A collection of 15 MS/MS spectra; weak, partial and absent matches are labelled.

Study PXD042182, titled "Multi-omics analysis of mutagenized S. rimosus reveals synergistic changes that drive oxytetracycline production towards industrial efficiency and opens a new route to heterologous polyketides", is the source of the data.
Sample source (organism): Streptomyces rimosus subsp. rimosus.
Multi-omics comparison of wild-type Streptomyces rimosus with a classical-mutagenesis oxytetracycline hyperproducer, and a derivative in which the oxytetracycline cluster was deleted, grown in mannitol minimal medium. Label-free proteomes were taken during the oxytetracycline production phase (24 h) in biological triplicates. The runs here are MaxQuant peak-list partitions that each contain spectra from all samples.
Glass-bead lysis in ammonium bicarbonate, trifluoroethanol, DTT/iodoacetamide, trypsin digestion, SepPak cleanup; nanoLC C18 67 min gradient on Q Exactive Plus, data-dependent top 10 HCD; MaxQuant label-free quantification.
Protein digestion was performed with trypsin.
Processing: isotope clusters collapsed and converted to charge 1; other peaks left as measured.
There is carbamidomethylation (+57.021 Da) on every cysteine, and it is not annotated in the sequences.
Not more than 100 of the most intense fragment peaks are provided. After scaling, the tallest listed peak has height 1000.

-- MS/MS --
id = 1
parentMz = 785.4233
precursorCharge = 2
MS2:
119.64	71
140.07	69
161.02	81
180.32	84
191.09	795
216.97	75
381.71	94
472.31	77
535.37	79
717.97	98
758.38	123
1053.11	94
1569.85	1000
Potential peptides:
#1 VLREEKGYTYGVR 60%
Fragment matches: {"y6": 758.38, "p": 1569.85}

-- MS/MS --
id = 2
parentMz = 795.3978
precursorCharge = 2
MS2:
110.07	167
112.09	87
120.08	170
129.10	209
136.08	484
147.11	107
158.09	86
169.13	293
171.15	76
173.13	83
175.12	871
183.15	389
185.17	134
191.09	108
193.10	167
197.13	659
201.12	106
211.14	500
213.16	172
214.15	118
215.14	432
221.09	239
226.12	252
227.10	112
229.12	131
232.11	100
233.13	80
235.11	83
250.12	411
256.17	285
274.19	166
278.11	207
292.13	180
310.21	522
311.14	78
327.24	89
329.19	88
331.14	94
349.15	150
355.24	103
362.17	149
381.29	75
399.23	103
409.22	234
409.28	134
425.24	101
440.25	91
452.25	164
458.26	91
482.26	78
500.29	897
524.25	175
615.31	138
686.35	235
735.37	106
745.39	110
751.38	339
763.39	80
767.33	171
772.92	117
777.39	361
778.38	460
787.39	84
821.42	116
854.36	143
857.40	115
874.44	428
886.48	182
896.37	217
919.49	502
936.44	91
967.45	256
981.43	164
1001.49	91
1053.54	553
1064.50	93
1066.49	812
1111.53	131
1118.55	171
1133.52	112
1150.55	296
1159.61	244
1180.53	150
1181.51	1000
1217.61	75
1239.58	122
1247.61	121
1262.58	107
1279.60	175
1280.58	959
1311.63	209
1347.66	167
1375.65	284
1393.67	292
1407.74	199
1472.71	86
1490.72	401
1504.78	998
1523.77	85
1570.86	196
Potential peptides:
#1 VPIVNGIEQDDFSR isolated at M+1 90%
Calculated mass: 1587.7893 Da | Residues whose order the peaks leave open: V1-P2, G6-I7, Q9-D10, F12-S13
Fragment matches: {"imm. R-17": 112.09, "imm. F": 120.08, "y1-17": 158.09, "a2": 169.13, "y1": 175.12, "b2": 197.13, "b3": 310.21, "a4": 381.29, "y3": 409.22, "b4": 409.28, "y4": 524.25, "y6": 767.33, "y7": 896.37, "y9": 1066.49, "y10": 1180.53, "y11-17": 1262.58, "y11": 1279.60, "y12-17": 1375.65, "y13-17": 1472.71}

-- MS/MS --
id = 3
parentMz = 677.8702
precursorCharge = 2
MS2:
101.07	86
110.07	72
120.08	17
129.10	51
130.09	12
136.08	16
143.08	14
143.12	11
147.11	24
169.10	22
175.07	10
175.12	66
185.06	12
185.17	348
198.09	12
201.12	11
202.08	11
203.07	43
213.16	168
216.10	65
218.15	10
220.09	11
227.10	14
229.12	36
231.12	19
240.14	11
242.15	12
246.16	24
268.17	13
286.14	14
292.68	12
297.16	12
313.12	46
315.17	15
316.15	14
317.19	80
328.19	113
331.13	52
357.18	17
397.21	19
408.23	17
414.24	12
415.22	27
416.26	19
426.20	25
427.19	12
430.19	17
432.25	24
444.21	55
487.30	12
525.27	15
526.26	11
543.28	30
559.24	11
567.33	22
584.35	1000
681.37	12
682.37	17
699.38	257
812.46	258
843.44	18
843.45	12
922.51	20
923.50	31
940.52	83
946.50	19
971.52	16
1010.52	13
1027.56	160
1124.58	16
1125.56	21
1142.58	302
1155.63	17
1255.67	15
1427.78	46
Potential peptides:
#1 VLDSQLDPAVAAR 99%
Calculated mass: 1353.7252 Da | Protein's organism: Streptomyces rimosus | Residues whose order the peaks leave open: none
Fragment matches: {"imm. Q": 101.07, "AA internal": 143.08, "PA internal": 169.10, "DS-28 internal": 175.07, "y1": 175.12, "DS-18 internal": 185.06, "a2": 185.17, "SQ-18 internal": 198.09, "LD-28 internal": 201.12, "DS internal": 203.07, "b2": 213.16, "SQ internal": 216.10, "LD internal": 229.12, "QL internal": 242.15, "y2": 246.16, "PAV internal": 268.17, "y6^2+": 292.68, "DSQ-18 internal": 313.12, "LDS internal": 316.15, "y3": 317.19, "b3": 328.19, "DSQ internal": 331.13, "QLD internal": 357.18, "b4-18": 397.21, "b4": 415.22, "y4": 416.26, "LDSQ internal": 444.21, "y5": 487.30, "b5-18": 525.27, "b5": 543.28, "y6-17": 567.33, "y6": 584.35, "y7-18": 681.37, "y7": 699.38, "y8": 812.46, "y9-18": 922.51, "y9-17": 923.50, "y9": 940.52, "y10": 1027.56, "y11-18": 1124.58, "y11-17": 1125.56, "y11": 1142.58, "y12": 1255.67}

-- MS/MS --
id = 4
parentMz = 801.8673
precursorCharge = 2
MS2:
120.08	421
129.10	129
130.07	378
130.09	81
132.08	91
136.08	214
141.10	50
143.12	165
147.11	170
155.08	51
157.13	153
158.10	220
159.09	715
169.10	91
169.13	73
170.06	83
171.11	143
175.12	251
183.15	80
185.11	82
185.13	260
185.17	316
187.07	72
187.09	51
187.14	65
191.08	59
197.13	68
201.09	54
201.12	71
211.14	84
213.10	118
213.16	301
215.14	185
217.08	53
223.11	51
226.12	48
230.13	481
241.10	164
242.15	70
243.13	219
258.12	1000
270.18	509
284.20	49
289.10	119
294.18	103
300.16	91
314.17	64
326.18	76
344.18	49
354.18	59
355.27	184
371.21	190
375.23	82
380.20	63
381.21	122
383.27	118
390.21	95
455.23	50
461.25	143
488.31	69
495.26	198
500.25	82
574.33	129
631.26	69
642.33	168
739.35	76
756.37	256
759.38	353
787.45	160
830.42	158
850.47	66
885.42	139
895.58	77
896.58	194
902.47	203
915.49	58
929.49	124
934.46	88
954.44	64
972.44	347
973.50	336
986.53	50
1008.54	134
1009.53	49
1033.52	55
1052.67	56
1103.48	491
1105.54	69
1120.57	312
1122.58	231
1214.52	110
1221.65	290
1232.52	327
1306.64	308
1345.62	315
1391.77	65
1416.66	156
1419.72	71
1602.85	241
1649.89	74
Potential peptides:
#1 WALEMSENFNSFK 99%
Calculated mass: 1601.7184 Da | Protein's organism: Streptomyces rimosus | Residues whose order the peaks leave open: none
Fragment matches: {"imm. F": 120.08, "y1-18": 129.10, "y1-17": 130.09, "y1": 147.11, "imm. W": 159.09, "a2": 230.13, "b2": 258.12, "y2": 294.18, "ALE internal": 314.17, "b3": 371.21, "y3": 381.21, "y4": 495.26, "b4": 500.25, "y5": 642.33, "y6-17": 739.35, "y6": 756.37, "y7": 885.42, "y8-18": 954.44, "y8": 972.44, "y9": 1103.48, "y10-18": 1214.52, "y10": 1232.52, "y11": 1345.62, "y12": 1416.66}

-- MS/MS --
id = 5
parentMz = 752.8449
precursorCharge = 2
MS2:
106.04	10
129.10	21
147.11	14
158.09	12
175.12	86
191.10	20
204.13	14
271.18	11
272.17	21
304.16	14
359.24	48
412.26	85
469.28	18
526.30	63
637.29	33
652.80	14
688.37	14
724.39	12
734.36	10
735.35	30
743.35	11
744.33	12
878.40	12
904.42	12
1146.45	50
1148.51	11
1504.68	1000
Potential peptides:
#1 AERDEAACQDALR 90%
Calculated mass: 1503.6736 Da | Protein's organism: Streptomyces rimosus | Residues whose order the peaks leave open: A1-E2, D4-E5, A6-D10, A11-L12
Fragment matches: {"y1-17": 158.09, "y1": 175.12, "y2-17": 271.18, "y3": 359.24, "y11^2+": 652.80, "p-17^2+": 744.33, "y8": 904.42, "b10": 1146.45, "y10": 1148.51, "p": 1504.68}

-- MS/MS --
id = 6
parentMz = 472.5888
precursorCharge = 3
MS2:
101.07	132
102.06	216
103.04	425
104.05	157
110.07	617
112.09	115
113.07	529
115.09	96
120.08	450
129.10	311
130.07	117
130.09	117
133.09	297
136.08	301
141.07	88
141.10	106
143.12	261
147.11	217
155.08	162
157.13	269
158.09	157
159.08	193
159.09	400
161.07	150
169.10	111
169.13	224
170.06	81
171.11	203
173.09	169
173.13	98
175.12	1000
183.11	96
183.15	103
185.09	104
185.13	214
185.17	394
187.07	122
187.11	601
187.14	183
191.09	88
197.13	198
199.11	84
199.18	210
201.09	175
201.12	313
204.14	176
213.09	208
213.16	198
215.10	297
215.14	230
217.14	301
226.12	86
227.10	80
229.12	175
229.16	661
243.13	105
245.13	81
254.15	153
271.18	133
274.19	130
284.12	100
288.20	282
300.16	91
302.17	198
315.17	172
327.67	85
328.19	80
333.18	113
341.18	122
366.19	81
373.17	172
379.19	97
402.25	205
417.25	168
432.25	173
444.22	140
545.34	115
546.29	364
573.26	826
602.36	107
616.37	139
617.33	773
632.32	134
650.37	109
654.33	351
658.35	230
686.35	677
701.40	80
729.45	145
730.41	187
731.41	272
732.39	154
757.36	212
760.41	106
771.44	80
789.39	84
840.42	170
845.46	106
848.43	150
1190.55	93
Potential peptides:
#1 RDTAELLAEELR 99%
Calculated mass: 1414.7416 Da | Protein's organism: Streptomyces rimosus | Residues whose order the peaks leave open: R1-A4
Fragment matches: {"imm. E": 102.06, "imm. R-17": 112.09, "y1-17": 158.09, "y1": 175.12, "y2-17": 271.18, "y2": 288.20, "y3": 417.25, "b4": 444.22, "y4": 546.29, "b5": 573.26, "y5": 617.33, "a6": 658.35, "b6": 686.35, "y6": 730.41}

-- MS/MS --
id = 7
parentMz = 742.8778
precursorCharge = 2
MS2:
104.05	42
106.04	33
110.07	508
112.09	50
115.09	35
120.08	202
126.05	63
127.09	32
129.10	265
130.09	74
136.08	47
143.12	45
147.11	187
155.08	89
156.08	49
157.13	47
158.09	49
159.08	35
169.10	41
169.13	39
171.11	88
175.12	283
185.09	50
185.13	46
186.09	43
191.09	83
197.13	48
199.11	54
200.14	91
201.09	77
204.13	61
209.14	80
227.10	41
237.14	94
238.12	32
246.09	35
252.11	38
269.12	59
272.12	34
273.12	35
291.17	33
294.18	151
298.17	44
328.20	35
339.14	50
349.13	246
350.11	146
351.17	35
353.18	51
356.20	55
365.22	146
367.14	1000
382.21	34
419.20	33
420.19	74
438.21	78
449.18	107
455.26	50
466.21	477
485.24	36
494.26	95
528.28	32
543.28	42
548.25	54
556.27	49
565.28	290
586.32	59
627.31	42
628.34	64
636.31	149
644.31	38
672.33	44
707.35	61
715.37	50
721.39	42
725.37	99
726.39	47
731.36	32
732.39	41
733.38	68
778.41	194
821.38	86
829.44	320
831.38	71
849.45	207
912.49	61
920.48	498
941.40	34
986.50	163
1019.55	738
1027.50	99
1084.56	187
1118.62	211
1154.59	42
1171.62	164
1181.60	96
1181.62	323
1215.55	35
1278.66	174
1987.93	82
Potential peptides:
#1 DNHVVAAGGVAEAFK 99%
Calculated mass: 1483.7419 Da | Protein's organism: Streptomyces rimosus | Residues whose order the peaks leave open: D1-N2, V10-A11
Fragment matches: {"imm. H": 110.07, "imm. F": 120.08, "y1-18": 129.10, "y1-17": 130.09, "VA-28 internal": 143.12, "y1": 147.11, "VA internal": 171.11, "AGG internal": 186.09, "AE internal": 201.09, "HV-28 internal": 209.14, "HV internal": 237.14, "NH internal": 252.11, "AEA internal": 272.12, "y2": 294.18, "a3": 339.14, "b3-18": 349.13, "b3-17": 350.11, "y3": 365.22, "b3": 367.14, "a4": 438.21, "b4-17": 449.18, "b4": 466.21, "y4": 494.26, "b5-17": 548.25, "y13^2+": 628.34, "b6": 636.31, "b7": 707.35, "y7": 721.39, "y8": 778.41, "b9": 821.38, "y9": 849.45, "y10": 920.48, "y11": 1019.55, "y12": 1118.62}

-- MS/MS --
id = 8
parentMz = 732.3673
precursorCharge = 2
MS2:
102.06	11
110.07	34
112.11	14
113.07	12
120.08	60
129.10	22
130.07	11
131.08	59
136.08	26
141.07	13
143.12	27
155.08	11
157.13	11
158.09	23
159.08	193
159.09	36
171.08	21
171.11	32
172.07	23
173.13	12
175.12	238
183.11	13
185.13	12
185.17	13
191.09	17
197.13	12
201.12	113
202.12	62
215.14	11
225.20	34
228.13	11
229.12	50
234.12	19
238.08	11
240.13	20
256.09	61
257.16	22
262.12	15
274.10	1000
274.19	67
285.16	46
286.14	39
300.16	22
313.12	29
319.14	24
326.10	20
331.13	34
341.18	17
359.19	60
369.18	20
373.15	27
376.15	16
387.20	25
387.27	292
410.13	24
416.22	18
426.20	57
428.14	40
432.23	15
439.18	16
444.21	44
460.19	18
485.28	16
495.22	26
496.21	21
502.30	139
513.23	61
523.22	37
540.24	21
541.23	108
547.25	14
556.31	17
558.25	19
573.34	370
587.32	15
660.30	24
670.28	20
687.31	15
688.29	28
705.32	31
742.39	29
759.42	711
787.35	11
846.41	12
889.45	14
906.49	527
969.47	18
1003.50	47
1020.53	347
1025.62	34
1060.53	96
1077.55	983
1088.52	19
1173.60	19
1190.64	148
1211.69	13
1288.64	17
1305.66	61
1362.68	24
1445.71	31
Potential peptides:
#1 TGDLGNFWADLVR 99%
Calculated mass: 1462.7205 Da | Protein's organism: Streptomyces rimosus | Residues whose order the peaks leave open: none
Fragment matches: {"imm. F": 120.08, "a2": 131.08, "b2-18": 141.07, "LG-28 internal": 143.12, "y1-17": 158.09, "b2": 159.08, "imm. W": 159.09, "LG internal": 171.11, "GN internal": 172.07, "y1": 175.12, "DL-28 internal": 201.12, "DL internal": 229.12, "NF-28 internal": 234.12, "b3-18": 256.09, "y2-17": 257.16, "NF internal": 262.12, "b3": 274.10, "y2": 274.19, "LGN internal": 285.16, "GDL internal": 286.14, "ADL internal": 300.16, "GNF internal": 319.14, "b4-18": 369.18, "WAD internal": 373.15, "y3": 387.27, "a5": 416.22, "b5-18": 426.20, "LGNF internal": 432.23, "b5": 444.21, "y4-17": 485.28, "y4": 502.30, "b6-18": 540.24, "b6-17": 541.23, "y5-17": 556.31, "b6": 558.25, "y5": 573.34, "b7-18": 687.31, "b7-17": 688.29, "b7": 705.32, "y6-17": 742.39, "y6": 759.42, "y7-17": 889.45, "y7": 906.49, "y8-17": 1003.50, "y8": 1020.53, "y9-17": 1060.53, "y9": 1077.55, "y10-17": 1173.60, "y10": 1190.64, "y11-17": 1288.64, "y11": 1305.66, "y12": 1362.68}

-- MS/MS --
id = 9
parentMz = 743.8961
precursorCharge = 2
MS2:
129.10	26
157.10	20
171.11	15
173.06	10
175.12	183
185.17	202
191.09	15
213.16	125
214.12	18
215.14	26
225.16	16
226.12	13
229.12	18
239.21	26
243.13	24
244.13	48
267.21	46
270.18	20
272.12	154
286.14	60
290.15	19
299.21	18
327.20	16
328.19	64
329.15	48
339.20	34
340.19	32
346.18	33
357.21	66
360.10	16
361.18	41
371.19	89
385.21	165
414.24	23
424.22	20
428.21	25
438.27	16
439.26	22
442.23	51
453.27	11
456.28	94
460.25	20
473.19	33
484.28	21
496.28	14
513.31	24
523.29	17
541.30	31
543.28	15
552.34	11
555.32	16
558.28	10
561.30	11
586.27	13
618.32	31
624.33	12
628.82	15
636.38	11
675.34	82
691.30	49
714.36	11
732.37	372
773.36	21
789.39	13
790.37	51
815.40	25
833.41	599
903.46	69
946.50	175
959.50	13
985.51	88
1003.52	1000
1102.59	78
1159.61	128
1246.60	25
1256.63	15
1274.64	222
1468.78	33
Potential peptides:
#1 VLDGVGLTGGGTVADR 99%
Calculated mass: 1485.7787 Da | Protein's organism: Streptomyces rimosus | Residues whose order the peaks leave open: V1-L2
Fragment matches: {"GV-28 internal": 129.10, "GV internal": 157.10, "GL internal": 171.11, "DG internal": 173.06, "y1": 175.12, "a2": 185.17, "b2": 213.16, "GVG internal": 214.12, "LT internal": 215.14, "LD internal": 229.12, "VGL internal": 270.18, "DGV internal": 272.12, "LDG internal": 286.14, "y2": 290.15, "GVGL internal": 327.20, "b3": 328.19, "DGVG internal": 329.15, "a4": 357.21, "y3": 361.18, "b4": 385.21, "a5": 456.28, "y4": 460.25, "b5": 484.28, "a6": 513.31, "b6-18": 523.29, "b6": 541.30, "y5": 561.30, "y6": 618.32, "y14-18^2+": 628.82, "b7-18": 636.38, "y7": 675.34, "y8-18": 714.36, "y8": 732.37, "y9-18": 815.40, "y9": 833.41, "y10": 946.50, "y11-18": 985.51, "y11": 1003.52, "y12": 1102.59, "y13": 1159.61, "y14-18": 1256.63, "y14": 1274.64}

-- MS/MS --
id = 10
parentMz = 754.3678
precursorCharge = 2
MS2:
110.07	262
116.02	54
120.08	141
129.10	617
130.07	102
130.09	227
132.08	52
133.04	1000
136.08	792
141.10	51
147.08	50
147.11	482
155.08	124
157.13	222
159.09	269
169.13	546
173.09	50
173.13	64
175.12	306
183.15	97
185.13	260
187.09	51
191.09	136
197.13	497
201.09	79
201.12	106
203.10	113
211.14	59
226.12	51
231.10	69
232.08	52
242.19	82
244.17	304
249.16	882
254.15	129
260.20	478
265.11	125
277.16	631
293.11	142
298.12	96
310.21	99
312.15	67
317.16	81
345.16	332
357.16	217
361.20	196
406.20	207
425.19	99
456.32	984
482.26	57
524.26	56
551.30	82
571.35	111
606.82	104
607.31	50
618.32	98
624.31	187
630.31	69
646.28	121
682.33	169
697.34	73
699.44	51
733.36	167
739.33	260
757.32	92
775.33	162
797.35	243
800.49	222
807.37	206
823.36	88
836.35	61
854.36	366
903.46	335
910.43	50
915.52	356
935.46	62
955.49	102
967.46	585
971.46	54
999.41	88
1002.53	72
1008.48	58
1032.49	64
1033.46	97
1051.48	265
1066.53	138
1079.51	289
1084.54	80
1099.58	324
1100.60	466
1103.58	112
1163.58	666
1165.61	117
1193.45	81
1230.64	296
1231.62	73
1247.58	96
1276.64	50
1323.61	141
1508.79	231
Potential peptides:
#1 LACPVGIDTGVMM(+15.99)K 50%
#2 LACPVGIDTGVM(+15.99)MK 45%
Protein's organism: Streptomyces rimosus
Fragment matches for the leading candidate: {"y1-18": 129.10, "y1-17": 130.09, "imm. C(cam)": 133.04, "y1": 147.11, "a2": 157.13, "b2": 185.13, "a3": 317.16, "b3": 345.16, "y3": 425.19, "y4": 524.26, "y6": 682.33, "y7-64": 733.36, "y7": 797.35, "y9-64": 903.46, "y8": 910.43, "y9": 967.46, "y10-64": 1002.53, "y10": 1066.53, "y11-64": 1099.58, "y11": 1163.58, "y12": 1323.61}

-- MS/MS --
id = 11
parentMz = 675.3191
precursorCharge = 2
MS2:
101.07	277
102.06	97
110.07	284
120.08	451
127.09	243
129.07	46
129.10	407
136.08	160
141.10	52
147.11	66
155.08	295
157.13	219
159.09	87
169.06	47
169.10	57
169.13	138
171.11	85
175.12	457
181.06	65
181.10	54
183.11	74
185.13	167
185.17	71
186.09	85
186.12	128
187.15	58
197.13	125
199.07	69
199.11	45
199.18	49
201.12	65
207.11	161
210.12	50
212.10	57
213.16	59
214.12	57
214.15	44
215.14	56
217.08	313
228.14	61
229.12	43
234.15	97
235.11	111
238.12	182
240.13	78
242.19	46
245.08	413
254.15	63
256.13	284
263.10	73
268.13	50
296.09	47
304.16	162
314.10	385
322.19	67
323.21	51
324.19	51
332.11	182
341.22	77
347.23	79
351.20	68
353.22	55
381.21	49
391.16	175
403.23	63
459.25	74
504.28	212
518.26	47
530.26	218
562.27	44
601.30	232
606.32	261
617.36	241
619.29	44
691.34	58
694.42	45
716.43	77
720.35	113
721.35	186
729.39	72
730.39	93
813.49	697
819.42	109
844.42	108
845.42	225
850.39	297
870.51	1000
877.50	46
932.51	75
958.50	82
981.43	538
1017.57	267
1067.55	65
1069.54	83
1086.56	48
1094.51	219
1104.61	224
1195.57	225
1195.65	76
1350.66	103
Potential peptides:
#1 GPTLMEDFHFR 99%
Calculated mass: 1348.6234 Da | Protein's organism: Streptomyces rimosus | Residues whose order the peaks leave open: G1-P2
Fragment matches: {"imm. E": 102.06, "imm. H": 110.07, "imm. F": 120.08, "a2": 127.09, "b2": 155.08, "y1": 175.12, "a3": 228.14, "b3-18": 238.12, "b3": 256.13, "y2": 322.19, "b4-18": 351.20, "y3": 459.25, "y4": 606.32, "y5": 721.35, "y6": 850.39, "y7": 981.43, "y8": 1094.51, "y9": 1195.57}

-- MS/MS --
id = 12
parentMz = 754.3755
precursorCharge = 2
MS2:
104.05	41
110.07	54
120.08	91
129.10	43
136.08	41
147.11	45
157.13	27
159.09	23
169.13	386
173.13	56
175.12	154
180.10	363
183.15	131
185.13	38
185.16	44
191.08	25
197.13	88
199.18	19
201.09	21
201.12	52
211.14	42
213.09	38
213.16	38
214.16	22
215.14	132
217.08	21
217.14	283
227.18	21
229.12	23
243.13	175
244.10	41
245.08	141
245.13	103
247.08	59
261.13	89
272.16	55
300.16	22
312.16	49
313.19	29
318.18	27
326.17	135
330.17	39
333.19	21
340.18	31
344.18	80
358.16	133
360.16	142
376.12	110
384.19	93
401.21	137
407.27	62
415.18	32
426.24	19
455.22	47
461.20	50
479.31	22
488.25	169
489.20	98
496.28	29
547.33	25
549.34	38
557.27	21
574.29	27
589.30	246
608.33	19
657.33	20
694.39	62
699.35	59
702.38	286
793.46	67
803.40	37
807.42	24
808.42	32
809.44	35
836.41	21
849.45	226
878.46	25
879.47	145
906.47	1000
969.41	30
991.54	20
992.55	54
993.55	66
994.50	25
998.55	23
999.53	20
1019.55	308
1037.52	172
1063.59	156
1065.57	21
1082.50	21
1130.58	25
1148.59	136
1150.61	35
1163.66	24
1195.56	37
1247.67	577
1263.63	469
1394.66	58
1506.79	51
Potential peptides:
#1 LMDELGFLTSPER 99%
Calculated mass: 1506.7388 Da | Protein's organism: Streptomyces rimosus | Residues whose order the peaks leave open: P11-E12
Fragment matches: {"imm. M": 104.05, "imm. F": 120.08, "y1": 175.12, "LT-18 internal": 197.13, "LT internal": 215.14, "DE-28 internal": 217.08, "a2": 217.14, "EL internal": 243.13, "DE internal": 245.08, "b2": 245.13, "MD internal": 247.08, "ELG internal": 300.16, "LGF internal": 318.18, "DEL internal": 358.16, "b3": 360.16, "MDE internal": 376.12, "y3-17": 384.19, "y3": 401.21, "DELG internal": 415.18, "a4": 461.20, "y4": 488.25, "b4": 489.20, "y5": 589.30, "y6": 702.38, "y7": 849.45, "y8": 906.47, "y9": 1019.55, "y10-18": 1130.58, "y10": 1148.59, "y11": 1263.63, "y12": 1394.66}

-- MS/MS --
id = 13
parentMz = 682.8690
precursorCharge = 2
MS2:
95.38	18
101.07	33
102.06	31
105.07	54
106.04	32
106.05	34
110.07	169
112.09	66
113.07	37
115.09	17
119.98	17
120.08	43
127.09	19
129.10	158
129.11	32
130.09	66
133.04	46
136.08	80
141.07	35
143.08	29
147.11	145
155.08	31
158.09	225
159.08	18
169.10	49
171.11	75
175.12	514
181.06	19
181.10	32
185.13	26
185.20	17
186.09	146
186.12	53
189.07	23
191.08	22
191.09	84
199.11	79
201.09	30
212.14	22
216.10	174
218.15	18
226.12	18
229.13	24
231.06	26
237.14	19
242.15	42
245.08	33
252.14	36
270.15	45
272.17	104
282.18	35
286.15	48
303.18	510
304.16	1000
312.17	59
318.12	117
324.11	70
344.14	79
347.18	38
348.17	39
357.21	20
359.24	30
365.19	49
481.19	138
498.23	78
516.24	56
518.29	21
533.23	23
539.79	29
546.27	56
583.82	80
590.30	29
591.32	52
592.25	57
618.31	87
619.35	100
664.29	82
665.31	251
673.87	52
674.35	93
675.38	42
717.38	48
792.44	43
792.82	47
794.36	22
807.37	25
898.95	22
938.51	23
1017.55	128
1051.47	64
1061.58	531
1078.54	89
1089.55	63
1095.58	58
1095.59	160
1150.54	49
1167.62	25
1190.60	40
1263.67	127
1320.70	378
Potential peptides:
#1 TPAPGAVVRPDER 99%
Calculated mass: 1363.7208 Da | Protein's organism: Streptomyces rimosus | Residues whose order the peaks leave open: P4-R9, P10-D11
Fragment matches: {"imm. E": 102.06, "imm. R-17": 112.09, "imm. R": 129.11, "y1-17": 158.09, "a2": 171.11, "y1": 175.12, "b2-18": 181.10, "b2": 199.11, "APG internal": 226.12, "a3": 242.15, "b3-18": 252.14, "b3": 270.15, "y2-18": 286.15, "y2": 304.16, "y4-18": 498.23, "y4": 516.24, "y10-17^2+": 539.79, "y11^2+": 583.82, "p-18^2+": 673.87, "p-17^2+": 674.35, "b8-18": 675.38, "b11": 1061.58, "y10": 1095.59, "b12": 1190.60, "y12": 1263.67}

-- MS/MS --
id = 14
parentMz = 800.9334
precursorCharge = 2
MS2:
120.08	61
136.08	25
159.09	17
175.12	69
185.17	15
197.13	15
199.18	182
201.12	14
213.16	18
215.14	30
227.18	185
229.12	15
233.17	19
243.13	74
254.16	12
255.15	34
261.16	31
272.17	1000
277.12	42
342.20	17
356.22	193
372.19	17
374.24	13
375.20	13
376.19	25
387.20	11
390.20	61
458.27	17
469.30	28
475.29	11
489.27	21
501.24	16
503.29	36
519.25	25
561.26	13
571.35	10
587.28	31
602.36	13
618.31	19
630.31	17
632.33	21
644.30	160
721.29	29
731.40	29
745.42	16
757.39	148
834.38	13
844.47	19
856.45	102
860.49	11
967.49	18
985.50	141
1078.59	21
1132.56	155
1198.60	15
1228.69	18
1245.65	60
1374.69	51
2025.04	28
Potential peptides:
#1 LLELFEVIGAEDPR 99%
Calculated mass: 1599.8508 Da | Protein's organism: Streptomyces rimosus | Residues whose order the peaks leave open: A10-E11
Fragment matches: {"imm. F": 120.08, "y1": 175.12, "VI-28 internal": 185.17, "a2": 199.18, "EV-28 internal": 201.12, "VI internal": 213.16, "LE-28 internal": 215.14, "b2": 227.18, "EV internal": 229.12, "LF-28 internal": 233.17, "LE internal": 243.13, "y2-18": 254.16, "y2-17": 255.15, "LF internal": 261.16, "y2": 272.17, "FE internal": 277.12, "EVI internal": 342.20, "b3": 356.22, "ELF-18 internal": 372.19, "FEV internal": 376.19, "y3": 387.20, "ELF internal": 390.20, "b4": 469.30, "LFEV internal": 489.27, "LELF internal": 503.29, "ELFE internal": 519.25, "y5": 587.28, "y6": 644.30, "b6": 745.42, "y7": 757.39, "y8": 856.45, "y9-18": 967.49, "y9": 985.50, "y10": 1132.56, "y11": 1245.65, "y12": 1374.69}

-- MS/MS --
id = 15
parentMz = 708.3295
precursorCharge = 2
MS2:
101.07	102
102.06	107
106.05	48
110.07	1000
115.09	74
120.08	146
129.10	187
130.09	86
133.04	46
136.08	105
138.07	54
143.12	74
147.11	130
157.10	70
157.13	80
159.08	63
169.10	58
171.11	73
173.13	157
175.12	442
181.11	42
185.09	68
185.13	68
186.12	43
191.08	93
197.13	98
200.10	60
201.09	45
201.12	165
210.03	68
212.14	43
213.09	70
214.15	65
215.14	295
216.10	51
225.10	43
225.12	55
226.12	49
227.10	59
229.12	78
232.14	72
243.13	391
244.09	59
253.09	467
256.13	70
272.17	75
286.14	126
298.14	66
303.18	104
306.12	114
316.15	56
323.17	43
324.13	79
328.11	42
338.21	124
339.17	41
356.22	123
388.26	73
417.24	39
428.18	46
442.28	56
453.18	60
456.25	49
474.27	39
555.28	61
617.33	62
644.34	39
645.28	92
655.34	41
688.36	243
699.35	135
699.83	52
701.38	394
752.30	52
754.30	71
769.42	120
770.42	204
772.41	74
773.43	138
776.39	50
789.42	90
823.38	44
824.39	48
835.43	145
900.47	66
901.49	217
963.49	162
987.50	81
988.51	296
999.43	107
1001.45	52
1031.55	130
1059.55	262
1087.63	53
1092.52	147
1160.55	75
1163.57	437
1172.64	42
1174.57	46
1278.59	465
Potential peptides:
#1 HDAEQFAAELER 99%
Calculated mass: 1414.6477 Da | Protein's organism: Streptomyces rimosus | Residues whose order the peaks leave open: A8-E9, L10-E11
Fragment matches: {"imm. Q": 101.07, "imm. E": 102.06, "imm. H": 110.07, "imm. F": 120.08, "y1": 175.12, "a2": 225.10, "b2": 253.09, "b3-18": 306.12, "b3": 324.13, "y3": 417.24, "b4": 453.18, "y5": 617.33, "y6": 688.36, "y7": 835.43, "y8": 963.49, "b9": 999.43, "y9": 1092.52, "y10": 1163.57, "y11": 1278.59}